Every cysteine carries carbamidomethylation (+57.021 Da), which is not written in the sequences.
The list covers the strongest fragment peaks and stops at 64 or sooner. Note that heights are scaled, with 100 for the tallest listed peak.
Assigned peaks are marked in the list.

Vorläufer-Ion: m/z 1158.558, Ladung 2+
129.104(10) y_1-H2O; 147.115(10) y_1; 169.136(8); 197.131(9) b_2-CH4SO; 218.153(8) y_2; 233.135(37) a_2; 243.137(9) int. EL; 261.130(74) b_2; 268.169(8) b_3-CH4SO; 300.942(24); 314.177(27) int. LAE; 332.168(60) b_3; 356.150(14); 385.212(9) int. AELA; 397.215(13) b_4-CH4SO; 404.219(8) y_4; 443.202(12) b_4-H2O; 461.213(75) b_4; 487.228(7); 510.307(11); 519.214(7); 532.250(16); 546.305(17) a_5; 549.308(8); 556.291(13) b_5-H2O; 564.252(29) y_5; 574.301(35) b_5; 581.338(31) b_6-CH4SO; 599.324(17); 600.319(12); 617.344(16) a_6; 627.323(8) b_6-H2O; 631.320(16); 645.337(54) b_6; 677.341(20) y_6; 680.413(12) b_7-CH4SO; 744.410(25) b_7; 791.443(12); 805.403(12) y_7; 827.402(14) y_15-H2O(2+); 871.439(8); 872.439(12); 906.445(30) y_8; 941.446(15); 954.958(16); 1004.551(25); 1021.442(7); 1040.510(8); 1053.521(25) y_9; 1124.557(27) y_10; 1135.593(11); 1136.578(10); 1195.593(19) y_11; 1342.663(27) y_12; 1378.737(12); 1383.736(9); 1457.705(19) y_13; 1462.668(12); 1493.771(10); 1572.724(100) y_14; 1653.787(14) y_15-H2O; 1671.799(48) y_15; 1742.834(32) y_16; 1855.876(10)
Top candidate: M[Oxidation]LAELAVN[Deamidated]DFAAFTQLCDAAK - high
Molecular formula: C101H158N24O34S2
Source protein: Large ribosomal subunit protein bL20 (rplT, A0A1D2LY64)
Location: 94-114

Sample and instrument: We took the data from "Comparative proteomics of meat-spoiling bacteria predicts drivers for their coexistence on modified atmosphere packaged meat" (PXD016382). Sample conditions: material: bacterial cells; medium: meat simulation medium; time: exponential growth phase. Digestion of the proteins employed trypsin. Instrument: Q Exactive HF-X, HCD.